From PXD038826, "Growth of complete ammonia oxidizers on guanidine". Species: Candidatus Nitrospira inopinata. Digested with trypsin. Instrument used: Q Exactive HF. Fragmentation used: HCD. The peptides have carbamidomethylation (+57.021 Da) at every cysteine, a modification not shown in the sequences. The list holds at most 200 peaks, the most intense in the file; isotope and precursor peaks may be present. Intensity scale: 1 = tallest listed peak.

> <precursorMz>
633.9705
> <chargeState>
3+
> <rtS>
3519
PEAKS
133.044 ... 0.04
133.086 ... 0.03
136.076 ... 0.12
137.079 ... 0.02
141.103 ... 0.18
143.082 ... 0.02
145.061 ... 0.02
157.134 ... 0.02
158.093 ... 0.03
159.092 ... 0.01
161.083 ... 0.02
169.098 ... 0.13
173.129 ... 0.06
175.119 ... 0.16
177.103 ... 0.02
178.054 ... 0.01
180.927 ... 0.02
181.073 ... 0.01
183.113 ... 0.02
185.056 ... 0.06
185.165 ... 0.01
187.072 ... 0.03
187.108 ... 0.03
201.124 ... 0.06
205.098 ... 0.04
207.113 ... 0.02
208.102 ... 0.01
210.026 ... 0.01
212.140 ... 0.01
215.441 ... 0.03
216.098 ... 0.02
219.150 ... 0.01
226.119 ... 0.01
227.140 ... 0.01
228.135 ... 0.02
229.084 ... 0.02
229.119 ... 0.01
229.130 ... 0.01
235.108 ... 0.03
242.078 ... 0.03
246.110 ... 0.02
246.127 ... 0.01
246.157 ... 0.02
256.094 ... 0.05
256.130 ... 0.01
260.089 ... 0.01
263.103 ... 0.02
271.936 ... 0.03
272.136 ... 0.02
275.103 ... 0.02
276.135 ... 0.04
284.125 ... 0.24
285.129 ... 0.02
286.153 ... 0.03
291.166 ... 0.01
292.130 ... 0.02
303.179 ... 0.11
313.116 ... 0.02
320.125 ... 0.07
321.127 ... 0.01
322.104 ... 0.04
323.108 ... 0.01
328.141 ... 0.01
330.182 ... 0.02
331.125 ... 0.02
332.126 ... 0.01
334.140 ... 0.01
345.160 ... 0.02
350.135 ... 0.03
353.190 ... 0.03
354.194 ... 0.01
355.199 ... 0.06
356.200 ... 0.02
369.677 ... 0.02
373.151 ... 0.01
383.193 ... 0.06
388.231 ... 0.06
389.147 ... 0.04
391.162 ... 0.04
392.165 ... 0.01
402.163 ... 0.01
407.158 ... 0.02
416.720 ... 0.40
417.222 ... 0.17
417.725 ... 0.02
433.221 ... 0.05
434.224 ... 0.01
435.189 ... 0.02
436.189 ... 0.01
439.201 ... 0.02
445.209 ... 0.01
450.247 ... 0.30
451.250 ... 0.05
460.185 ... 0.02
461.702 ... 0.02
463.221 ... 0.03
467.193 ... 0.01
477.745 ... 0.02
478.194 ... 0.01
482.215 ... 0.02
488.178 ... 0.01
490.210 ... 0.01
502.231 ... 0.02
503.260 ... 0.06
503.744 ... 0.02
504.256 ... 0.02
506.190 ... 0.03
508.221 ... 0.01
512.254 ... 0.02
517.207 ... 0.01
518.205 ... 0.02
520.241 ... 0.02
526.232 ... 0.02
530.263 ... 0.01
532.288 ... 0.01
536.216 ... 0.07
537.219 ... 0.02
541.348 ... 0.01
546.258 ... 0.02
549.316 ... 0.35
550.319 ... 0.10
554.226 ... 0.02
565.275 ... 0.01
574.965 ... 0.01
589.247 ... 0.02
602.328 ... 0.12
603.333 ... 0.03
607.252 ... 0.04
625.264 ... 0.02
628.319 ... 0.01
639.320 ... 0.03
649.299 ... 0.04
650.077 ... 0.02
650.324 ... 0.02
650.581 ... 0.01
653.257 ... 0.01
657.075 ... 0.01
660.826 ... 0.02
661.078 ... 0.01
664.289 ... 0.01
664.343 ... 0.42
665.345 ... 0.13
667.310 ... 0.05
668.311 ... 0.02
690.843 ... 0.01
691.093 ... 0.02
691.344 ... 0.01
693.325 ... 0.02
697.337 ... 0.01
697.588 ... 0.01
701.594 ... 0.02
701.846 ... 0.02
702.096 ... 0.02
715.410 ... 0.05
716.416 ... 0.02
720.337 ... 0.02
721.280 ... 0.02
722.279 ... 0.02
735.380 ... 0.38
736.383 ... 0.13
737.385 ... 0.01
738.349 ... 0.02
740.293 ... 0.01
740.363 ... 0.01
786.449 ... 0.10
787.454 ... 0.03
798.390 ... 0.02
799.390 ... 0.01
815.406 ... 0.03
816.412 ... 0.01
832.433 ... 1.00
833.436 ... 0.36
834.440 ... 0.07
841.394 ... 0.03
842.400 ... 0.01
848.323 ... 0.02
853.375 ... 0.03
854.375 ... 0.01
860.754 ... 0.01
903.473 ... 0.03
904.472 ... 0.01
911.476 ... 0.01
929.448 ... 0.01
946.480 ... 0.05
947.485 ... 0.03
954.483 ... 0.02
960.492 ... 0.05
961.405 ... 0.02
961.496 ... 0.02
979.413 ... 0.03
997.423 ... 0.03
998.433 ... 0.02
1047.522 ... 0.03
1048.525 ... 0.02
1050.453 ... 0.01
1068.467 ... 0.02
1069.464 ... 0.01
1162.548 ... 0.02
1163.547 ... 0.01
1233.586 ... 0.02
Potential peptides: {"LSFDGFADSGAPADVFGAR": 0.99}
Calculated mass: 1898.8799 Da | Precursor error: +5.1 ppm | Matched intensity: 71% | Source protein: Putative Vitamin B12 transporter BtuB (NITINOP_2550, A0A0S4L0I7) | Residues: 260-278 | Precursor neutral mass: 1898.890 Da | Residues the ladder does not order: L1-S2, F3-D4
Fragment ions: 141.10 = int AP-CO; 145.06 = int SG; 158.09 = y1-NH3; 169.10 = int AP; 173.13 = a2; 175.12 = y1; 177.10 = int GF-CO; 183.11 = b2-H2O; 187.07 = int AD; 201.12 = b2; 205.10 = int GF; 207.11 = int SF-CO; 216.10 = int SGA; 226.12 = int GAP; 229.13 = y2-NH3; 235.11 = int SF; 242.08 = int DSG-H2O; 246.16 = y2; 260.09 = int DSG; 263.10 = int FD; 276.14 = int GFA; 284.13 = int PAD; 285.13 = int PAD iso1; 286.15 = y3-NH3; 303.18 = y3; 320.13 = int FDG; 321.13 = int FDG iso1; 330.18 = b3-H2O; 331.13 = int ADSG; 332.13 = int SFD-H2O; 334.14 = int FAD; 350.14 = int SFD; 383.19 = int PADV; 391.16 = int DGFA; 392.17 = int DGFA iso1; 407.16 = int SFDG; 416.72 = y8 2+; 417.22 = y8 2+ iso1; 417.73 = y8 2+ iso2; 433.22 = y4-NH3; 434.22 = y4-NH3 iso1; 445.21 = b4-H2O; 450.25 = y4; 451.25 = y4 iso1; 463.22 = b4; 467.19 = int FDGF; 502.23 = b5-H2O; 520.24 = b5; 530.26 = int PADVF; 532.29 = y5-NH3; 549.32 = y5; 550.32 = y5 iso1; 639.32 = a6; 649.30 = b6-H2O; 664.34 = y6; 665.35 = y6 iso1; 667.31 = b6; 668.31 = b6 iso1; 720.34 = b7-H2O; 735.38 = y7; 736.38 = y7 iso1; 737.39 = y7 iso2; 738.35 = b7; 815.41 = y8-NH3; 816.41 = y8-NH3 iso1; 832.43 = y8; 833.44 = y8 iso1; 834.44 = y8 iso2; 841.39 = y17-H2O 2+; 853.38 = b8; 854.38 = b8 iso1; 903.47 = y9; 904.47 = y9 iso1; 960.49 = y10; 961.50 = y10 iso1; 979.41 = b10-H2O; 997.42 = b10; 998.43 = b10 iso1; 1047.52 = y11; 1048.53 = y11 iso1; 1050.45 = b11-H2O; 1068.47 = b11; 1069.46 = b11 iso1; 1162.55 = y12; 1163.55 = y12 iso1; 1233.59 = y13